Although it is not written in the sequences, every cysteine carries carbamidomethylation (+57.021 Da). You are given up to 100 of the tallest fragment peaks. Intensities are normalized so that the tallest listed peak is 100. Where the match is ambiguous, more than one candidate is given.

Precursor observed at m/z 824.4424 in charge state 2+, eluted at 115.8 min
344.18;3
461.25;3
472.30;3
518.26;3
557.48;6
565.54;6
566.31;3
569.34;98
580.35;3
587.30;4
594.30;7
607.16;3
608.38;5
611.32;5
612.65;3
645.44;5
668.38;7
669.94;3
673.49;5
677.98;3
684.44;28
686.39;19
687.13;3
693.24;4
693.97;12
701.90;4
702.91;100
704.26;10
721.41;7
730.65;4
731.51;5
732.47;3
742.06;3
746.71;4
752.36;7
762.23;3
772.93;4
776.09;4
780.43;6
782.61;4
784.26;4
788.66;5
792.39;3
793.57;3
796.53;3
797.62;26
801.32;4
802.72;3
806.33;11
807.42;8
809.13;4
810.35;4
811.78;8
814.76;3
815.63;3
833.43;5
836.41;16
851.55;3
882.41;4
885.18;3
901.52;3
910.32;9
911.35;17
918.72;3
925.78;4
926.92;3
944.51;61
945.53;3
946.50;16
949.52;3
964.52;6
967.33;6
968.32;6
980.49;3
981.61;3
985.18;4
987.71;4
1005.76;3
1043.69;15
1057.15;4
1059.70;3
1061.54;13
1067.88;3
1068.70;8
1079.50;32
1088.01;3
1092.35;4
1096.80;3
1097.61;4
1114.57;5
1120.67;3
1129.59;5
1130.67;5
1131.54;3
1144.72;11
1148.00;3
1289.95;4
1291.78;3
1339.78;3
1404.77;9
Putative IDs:
- GSVPYTVFIDPPLSR, confident
Mods: none; Molecular formula: C77H118N18O22; Share of listed intensity explained: 58%; Bonds covered: 8 of 14; From protein: Pyridine nucleotide-disulfide oxidoreductase (NWMN_0557, A0A0H3KB76); Observed mass: 1646.870 Da; Residues whose order the peaks leave open: G1-V3, P4-Y5, P12-R15
Peaks accounted for: 472.30 -> y4, 569.34 -> y5 +P, 684.44 -> y6 +D, 797.62 -> y7 +I, 944.51 -> y8 +F, 1043.69 -> y9 +V, 1144.72 -> y10 +T, 1404.77 -> y12 +PY, 702.91 -> y12 2+, 704.26 -> b7, 851.55 -> b8 +F, 964.52 -> b9 +I, 1079.50 -> b10 +D, 780.43 -> y7-NH3, 693.97 -> y12-H2O 2+, 587.30 -> b6-H2O, 686.39 -> b7-H2O, 833.43 -> b8-H2O, 946.50 -> b9-H2O, 1061.54 -> b10-H2O, 945.53 -> y8 isotope

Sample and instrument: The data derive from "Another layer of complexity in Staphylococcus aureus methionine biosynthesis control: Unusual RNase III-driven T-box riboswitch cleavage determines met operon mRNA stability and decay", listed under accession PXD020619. The sample was taken from Staphylococcus aureus subsp. aureus str. Newman. Digest: trypsin. Peptide fragmentation: CID. MS2 resolution: low (0.5 m/z tolerance).